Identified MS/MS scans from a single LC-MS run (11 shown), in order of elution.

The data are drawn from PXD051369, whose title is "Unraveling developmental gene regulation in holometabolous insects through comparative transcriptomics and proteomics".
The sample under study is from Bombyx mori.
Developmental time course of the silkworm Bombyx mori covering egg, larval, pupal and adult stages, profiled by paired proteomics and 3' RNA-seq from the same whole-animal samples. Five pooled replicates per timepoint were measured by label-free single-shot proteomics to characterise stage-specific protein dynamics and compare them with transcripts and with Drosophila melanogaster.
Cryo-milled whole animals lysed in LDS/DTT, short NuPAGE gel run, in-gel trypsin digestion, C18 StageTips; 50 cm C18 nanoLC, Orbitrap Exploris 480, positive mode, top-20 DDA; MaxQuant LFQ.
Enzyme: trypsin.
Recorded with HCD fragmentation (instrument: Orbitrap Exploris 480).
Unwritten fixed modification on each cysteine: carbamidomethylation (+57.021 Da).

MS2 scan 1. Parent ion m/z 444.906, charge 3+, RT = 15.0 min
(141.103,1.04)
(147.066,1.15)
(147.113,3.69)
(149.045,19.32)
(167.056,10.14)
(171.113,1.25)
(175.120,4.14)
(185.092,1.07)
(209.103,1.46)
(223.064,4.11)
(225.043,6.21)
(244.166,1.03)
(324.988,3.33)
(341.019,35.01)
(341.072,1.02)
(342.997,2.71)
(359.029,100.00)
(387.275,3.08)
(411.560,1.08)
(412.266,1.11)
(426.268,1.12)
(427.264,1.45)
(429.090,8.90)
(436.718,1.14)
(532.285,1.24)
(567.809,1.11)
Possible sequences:
#1 TPAHASQLDHKK: 0.90
Marked peaks:
147.113,y1
412.266,y3
532.285,y9^2
567.809,y10^2
171.113,a2

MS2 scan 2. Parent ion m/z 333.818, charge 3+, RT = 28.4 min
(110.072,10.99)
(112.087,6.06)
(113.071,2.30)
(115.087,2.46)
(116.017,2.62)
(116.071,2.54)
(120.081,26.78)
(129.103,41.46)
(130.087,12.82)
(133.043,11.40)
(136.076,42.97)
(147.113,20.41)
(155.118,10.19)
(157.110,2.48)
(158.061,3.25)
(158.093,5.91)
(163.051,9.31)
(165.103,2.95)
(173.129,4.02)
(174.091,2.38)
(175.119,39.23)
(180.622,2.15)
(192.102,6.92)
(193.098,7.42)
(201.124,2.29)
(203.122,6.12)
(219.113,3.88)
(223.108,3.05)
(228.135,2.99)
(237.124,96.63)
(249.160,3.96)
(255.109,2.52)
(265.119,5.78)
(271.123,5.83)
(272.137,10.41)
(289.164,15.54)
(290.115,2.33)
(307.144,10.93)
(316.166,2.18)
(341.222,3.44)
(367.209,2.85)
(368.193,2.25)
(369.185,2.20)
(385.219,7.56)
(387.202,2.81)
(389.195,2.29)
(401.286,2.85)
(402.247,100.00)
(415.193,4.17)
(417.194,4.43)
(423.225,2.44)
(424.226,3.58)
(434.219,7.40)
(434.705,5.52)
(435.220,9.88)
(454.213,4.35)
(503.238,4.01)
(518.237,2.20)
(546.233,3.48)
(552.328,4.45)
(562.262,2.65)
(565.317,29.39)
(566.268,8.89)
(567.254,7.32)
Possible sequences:
#1 MREEFCK: 0.90
Marked peaks:
147.113,y1
307.144,y2
454.213,y3
434.705,y6^2
417.194,b3
546.233,b4
129.103,y1-H2O
130.087,y1-NH3
290.115,y2-NH3
271.123,b2-NH3
389.195,a3
518.237,a4
112.087,Imm-R-NH3
120.081,Imm-F
133.043,Imm-C(cam)

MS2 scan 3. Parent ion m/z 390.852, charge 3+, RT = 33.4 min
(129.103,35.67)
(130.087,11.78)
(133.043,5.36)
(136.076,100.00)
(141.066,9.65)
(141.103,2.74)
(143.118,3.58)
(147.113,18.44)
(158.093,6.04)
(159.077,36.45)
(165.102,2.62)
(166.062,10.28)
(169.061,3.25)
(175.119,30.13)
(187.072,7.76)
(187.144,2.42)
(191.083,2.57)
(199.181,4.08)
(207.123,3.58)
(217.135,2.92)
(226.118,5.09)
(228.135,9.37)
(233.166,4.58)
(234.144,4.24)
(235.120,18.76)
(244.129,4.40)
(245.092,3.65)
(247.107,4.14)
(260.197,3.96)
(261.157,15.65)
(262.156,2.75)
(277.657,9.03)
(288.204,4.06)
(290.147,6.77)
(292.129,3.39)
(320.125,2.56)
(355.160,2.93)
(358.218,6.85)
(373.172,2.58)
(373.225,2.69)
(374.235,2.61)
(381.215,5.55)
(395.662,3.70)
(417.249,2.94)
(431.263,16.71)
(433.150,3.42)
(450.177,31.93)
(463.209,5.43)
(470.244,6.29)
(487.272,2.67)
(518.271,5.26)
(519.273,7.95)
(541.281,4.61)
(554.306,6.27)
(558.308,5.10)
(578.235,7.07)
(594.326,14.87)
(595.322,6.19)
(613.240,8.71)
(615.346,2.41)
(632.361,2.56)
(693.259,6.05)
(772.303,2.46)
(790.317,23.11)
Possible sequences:
#1 KLMNAYCDR: 0.99
Marked peaks:
175.119,y1
290.147,y2
450.177,y3
613.240,y4
373.225,b3
487.272,b4
558.308,b5
158.093,y1-NH3
433.150,y3-NH3
470.244,b4-NH3
541.281,b5-NH3
133.043,Imm-C(cam)
136.076,Imm-Y

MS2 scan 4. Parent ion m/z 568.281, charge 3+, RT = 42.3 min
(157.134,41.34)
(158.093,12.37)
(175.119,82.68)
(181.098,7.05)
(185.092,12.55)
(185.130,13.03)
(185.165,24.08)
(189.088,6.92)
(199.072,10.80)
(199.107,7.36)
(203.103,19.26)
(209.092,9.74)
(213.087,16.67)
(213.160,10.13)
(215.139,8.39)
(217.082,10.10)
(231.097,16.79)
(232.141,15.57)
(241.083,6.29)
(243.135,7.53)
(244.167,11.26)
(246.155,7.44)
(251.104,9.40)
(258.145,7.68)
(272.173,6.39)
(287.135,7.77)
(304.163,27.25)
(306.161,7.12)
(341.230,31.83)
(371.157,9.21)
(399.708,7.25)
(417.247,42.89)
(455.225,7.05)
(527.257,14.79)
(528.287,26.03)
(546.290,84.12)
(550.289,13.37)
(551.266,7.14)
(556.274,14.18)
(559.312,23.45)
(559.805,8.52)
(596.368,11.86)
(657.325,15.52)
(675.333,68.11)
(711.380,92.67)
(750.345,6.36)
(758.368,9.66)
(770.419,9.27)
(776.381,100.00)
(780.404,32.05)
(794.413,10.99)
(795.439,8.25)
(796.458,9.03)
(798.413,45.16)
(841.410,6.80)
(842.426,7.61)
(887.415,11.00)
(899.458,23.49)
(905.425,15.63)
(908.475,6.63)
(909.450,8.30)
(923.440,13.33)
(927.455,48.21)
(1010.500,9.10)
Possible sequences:
#1 AIRPTGDSETEELER: 0.99
Marked peaks:
175.119,y1
304.163,y2
417.247,y3
546.290,y4
675.333,y5
776.381,y6
905.425,y7
185.130,b2
341.230,b3
711.380,b7
798.413,b8
399.708,b8^2
927.455,b9
158.093,y1-NH3
287.135,y2-NH3
657.325,y5-H2O
758.368,y6-H2O
887.415,y7-H2O
780.404,b8-H2O
909.450,b9-H2O
455.225,b9-H2O^2
1010.500,b10-H2O
157.134,a2
770.419,a8
899.458,a9
181.098,int(PT-H2O)
189.088,int(SE-CO)
199.072,int(SE-H2O)
199.107,int(PT)
203.103,int(ET-CO)
213.087,int(ET-H2O)
215.139,int(EL-CO)
217.082,int(SE)
231.097,int(ET)
243.135,int(EL)
371.157,int(PTGD)

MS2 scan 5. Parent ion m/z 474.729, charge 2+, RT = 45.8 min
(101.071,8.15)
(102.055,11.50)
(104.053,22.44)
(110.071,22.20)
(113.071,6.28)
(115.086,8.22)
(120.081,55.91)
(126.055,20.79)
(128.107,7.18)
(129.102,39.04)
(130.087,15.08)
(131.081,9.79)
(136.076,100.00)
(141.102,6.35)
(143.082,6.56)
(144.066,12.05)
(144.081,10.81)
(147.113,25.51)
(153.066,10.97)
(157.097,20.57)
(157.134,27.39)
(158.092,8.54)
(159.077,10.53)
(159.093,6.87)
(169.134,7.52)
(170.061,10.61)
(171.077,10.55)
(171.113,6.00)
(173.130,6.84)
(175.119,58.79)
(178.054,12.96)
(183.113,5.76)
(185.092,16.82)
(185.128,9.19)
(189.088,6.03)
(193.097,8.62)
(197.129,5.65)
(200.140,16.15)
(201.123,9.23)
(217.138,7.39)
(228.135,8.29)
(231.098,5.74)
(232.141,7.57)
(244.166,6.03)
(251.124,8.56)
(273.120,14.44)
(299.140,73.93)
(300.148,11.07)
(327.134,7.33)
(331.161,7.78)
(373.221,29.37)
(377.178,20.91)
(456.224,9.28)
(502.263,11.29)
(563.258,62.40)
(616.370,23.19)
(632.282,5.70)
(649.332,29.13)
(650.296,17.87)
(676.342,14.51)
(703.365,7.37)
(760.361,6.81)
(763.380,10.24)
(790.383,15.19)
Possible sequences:
#1 ASNIWSDR: 0.99
Marked peaks:
175.119,y1
377.178,y3
563.258,y4
676.342,y5
790.383,y6
159.077,b2
273.120,b3
158.092,y1-NH3
131.081,a2
159.093,Imm-W

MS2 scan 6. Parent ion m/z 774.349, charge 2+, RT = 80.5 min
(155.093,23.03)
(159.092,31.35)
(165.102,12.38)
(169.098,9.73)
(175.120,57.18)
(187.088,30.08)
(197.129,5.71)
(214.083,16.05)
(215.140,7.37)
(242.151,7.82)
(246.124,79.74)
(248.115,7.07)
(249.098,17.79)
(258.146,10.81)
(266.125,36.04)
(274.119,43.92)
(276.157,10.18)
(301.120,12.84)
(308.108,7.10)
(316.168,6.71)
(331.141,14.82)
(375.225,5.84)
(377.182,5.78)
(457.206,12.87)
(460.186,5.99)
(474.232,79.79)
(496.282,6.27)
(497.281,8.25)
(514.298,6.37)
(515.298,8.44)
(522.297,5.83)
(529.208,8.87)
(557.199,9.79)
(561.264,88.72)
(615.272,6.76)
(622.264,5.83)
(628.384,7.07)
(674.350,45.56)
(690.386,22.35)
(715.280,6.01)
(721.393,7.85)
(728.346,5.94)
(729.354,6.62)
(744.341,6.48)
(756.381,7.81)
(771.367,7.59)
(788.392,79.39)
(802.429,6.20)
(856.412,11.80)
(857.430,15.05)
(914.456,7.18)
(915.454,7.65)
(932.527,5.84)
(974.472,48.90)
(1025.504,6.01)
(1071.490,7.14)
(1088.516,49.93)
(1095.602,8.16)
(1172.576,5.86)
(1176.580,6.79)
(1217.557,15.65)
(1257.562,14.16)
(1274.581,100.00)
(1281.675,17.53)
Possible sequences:
#1 SWGENWNLSPSDR: 0.99
Marked peaks:
175.120,y1
377.182,y3
474.232,y4
561.264,y5
674.350,y6
788.392,y7
974.472,y8
1088.516,y9
1217.557,y10
1274.581,y11
274.119,b2
331.141,b3
460.186,b4
457.206,y4-NH3
771.367,y7-NH3
1071.490,y9-NH3
1257.562,y11-NH3
557.199,b5-NH3
246.124,a2
159.092,Imm-W
Looks chimeric with: HQWYLQPAFVEK (2+), giving b2 266.125, y2 276.157, y3 375.225, y4 522.297, b4 615.272, y6 690.386, b6 856.412

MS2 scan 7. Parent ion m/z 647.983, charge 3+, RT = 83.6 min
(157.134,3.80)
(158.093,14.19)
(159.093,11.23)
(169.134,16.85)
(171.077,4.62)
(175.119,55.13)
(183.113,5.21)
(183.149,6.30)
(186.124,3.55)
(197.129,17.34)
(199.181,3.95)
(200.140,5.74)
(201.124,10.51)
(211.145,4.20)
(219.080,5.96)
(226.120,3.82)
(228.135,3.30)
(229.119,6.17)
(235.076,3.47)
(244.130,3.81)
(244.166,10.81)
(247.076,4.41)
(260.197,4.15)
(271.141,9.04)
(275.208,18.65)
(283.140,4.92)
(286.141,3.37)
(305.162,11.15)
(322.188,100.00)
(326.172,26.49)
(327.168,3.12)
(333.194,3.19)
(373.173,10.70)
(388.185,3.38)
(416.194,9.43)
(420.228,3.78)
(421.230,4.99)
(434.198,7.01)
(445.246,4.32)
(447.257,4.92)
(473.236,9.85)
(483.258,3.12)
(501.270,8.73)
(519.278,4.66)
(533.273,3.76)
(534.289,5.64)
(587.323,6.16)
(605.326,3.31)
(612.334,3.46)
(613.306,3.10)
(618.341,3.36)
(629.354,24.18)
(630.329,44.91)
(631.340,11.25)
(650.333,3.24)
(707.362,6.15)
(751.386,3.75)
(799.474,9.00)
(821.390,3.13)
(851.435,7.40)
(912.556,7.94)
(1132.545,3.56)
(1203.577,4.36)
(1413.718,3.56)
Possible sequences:
#1 LDGAGDPLAEEHQYWLK: 0.90
Marked peaks:
260.197,y2
1132.545,y8
1203.577,y9
1413.718,y11
707.362,y11^2
229.119,b2
286.141,b3
201.124,a2
159.093,Imm-W

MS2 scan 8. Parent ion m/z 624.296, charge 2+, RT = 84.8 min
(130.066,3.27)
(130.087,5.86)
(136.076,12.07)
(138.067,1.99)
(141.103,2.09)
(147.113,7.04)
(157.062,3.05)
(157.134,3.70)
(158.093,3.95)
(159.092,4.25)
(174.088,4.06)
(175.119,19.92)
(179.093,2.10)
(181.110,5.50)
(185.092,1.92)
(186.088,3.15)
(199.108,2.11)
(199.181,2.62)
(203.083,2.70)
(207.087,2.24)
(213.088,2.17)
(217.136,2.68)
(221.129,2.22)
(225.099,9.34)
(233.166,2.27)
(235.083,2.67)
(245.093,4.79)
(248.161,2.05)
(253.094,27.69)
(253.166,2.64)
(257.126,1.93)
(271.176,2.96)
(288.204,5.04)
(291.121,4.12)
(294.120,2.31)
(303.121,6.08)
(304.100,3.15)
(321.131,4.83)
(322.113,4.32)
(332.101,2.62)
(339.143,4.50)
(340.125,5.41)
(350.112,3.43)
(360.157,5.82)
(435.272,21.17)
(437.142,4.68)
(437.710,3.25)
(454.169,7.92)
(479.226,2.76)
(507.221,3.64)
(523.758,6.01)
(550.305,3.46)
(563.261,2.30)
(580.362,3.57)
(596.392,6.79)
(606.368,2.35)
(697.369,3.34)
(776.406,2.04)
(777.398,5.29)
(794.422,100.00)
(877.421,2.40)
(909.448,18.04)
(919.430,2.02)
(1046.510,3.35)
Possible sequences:
#1 NSHDPFDFLR: 0.99
Marked peaks:
175.119,y1
288.204,y2
435.272,y3
550.305,y4
697.369,y5
794.422,y6
909.448,y7
1046.510,y8
523.758,y8^2
339.143,b3
454.169,b4
158.093,y1-NH3
271.176,y2-NH3
776.406,y6-H2O
777.398,y6-NH3
321.131,b3-H2O
322.113,b3-NH3
437.142,b4-NH3
174.088,a2
185.092,int(DP-CO)
207.087,int(SH-H2O)
213.088,int(DP)
225.099,int(SH)
253.094,int(HD)
340.125,int(SHD)
360.157,int(DPF)
507.221,int(PFDF)

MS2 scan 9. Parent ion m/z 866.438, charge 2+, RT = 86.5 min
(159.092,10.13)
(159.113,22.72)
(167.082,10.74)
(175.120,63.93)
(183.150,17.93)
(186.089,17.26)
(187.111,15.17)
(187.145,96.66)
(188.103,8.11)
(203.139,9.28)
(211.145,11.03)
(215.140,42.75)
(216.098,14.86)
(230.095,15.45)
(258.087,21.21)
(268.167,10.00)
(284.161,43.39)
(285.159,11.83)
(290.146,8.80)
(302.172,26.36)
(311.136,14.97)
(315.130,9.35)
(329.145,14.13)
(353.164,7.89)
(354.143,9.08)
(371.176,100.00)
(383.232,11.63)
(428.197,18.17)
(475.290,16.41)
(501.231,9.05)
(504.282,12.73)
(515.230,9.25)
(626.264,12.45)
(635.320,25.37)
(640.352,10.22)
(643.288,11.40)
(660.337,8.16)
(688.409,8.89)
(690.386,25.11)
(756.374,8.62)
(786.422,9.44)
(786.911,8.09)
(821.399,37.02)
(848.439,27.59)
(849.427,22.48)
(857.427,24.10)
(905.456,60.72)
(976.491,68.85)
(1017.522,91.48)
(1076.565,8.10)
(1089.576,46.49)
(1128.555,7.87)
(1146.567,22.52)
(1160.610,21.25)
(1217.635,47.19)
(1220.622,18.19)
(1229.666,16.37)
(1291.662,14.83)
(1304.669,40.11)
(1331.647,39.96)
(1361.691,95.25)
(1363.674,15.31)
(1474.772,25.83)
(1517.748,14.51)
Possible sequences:
#1 CPLGSGALAGCALTIDR: 0.90
Marked peaks:
175.120,y1
290.146,y2
504.282,y4
848.439,y7
905.456,y8
976.491,y9
1089.576,y10
1160.610,y11
1217.635,y12
1304.669,y13
1361.691,y14
1474.772,y15
786.422,y16^2
371.176,b3
428.197,b4
515.230,b5
643.288,b7
756.374,b8
353.164,b3-H2O
230.095,a2
857.427,precursor-H2O^2
183.150,int(PL-CO)
187.145,int(LT-CO)
211.145,int(PL)
215.140,int(LT)
216.098,int(SGA)
268.167,int(PLG)

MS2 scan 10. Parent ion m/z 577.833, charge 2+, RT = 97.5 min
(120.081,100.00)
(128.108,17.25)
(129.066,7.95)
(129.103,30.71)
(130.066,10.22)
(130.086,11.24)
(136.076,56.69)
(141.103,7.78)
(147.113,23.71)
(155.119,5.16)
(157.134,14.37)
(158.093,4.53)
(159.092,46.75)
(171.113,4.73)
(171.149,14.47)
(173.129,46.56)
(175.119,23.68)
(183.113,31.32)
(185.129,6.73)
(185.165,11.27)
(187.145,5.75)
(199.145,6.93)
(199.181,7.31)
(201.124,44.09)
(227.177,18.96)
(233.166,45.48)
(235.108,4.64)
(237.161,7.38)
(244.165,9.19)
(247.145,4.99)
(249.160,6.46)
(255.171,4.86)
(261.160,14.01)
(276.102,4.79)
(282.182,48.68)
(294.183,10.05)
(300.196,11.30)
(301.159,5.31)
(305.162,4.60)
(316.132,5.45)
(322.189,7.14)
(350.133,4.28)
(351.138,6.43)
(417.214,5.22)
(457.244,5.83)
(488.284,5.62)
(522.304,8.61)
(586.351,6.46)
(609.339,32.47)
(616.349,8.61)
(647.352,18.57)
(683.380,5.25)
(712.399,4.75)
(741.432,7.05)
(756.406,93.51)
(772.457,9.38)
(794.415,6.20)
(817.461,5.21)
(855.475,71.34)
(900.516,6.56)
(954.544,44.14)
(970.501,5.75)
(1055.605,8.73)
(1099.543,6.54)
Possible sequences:
#1 VTVVFSTVFR: 0.99
Marked peaks:
175.119,y1
322.189,y2
522.304,y4
609.339,y5
756.406,y6
855.475,y7
954.544,y8
201.124,b2
300.196,b3
158.093,y1-NH3
305.162,y2-NH3
183.113,b2-H2O
282.182,b3-H2O
173.129,a2
171.149,int(VV-CO)
199.145,int(VV)
235.108,int(FS)
247.145,int(VF)
120.081,Imm-F

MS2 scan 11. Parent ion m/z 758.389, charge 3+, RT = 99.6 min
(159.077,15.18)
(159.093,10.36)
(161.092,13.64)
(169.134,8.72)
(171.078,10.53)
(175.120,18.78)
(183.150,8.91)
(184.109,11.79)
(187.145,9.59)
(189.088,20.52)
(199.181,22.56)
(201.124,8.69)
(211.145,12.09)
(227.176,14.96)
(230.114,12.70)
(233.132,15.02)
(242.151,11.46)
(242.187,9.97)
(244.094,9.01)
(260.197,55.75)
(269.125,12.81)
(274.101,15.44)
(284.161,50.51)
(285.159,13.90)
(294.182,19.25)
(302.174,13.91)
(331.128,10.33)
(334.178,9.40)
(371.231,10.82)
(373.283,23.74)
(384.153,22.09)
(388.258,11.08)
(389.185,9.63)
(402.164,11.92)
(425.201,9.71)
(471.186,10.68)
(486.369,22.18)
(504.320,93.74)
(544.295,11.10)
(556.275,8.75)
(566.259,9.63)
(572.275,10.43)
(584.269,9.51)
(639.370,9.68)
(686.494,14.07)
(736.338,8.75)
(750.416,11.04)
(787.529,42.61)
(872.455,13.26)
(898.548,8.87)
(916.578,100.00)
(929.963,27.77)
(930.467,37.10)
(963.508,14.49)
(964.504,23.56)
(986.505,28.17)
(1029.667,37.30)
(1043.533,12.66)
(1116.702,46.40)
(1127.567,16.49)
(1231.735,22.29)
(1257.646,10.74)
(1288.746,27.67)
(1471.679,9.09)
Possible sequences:
#1 STIIDQAMRPESWEQIQLK: 0.90
Marked peaks:
260.197,y2
388.258,y3
1257.646,y10
872.455,y14^2
929.963,y15^2
986.505,y16^2
189.088,b2
302.174,b3
242.187,y2-H2O
371.231,y3-NH3
171.078,b2-H2O
284.161,b3-H2O
161.092,a2
159.093,Imm-W
930.467,y15^2 M+1